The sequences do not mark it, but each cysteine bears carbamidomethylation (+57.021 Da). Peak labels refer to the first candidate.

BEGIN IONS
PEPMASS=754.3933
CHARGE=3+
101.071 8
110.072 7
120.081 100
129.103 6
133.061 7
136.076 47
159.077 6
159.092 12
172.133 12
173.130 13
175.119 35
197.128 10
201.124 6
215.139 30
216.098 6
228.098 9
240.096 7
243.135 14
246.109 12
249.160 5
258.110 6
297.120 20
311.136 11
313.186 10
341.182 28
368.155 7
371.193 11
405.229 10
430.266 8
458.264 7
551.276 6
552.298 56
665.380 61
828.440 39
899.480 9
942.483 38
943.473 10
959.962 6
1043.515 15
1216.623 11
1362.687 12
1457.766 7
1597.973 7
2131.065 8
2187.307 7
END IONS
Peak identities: 175.119 y1 +R, 405.229 y3 +MV, 552.298 y4 +F, 665.380 y5 +I, 942.483 y7 +NY, 1043.515 y8 +T, 1362.687 y11 +FAT, 159.077 b2 +TG, 246.109 b3 +S, 458.264 b5 +LV, 828.440 b8 +IEQ, 899.480 b9 +A, 943.473 y16-NH3^2+, 228.098 b3-H2O, 341.182 b4-H2O, 430.266 a5, 173.130 internal SL-CO, 201.124 internal SL, 215.139 internal IE-CO, 216.098 internal TN, 240.096 internal EQ-H2O, 243.135 internal IE, 258.110 internal EQ, 371.193 internal IEQ, 101.071 immonium Q, 120.081 immonium F, 136.076 immonium Y
Proposed sequence: TGSLVIEQAFATTNYIFMVR 99%
Chemical formula: C103H161N25O30S; Intensity explained: 79%; Bonds covered: 11 of 19; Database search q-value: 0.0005

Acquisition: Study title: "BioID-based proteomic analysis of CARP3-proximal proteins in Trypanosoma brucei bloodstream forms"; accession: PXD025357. The specimen is from Trypanosoma brucei. Sample conditions: material: cells; time: bloodstream form. enzyme=trypsin. These spectra were measured on Q Exactive. These are deconvoluted peaks, so an ion of higher charge, the precursor included, can appear at its 1+ m/z.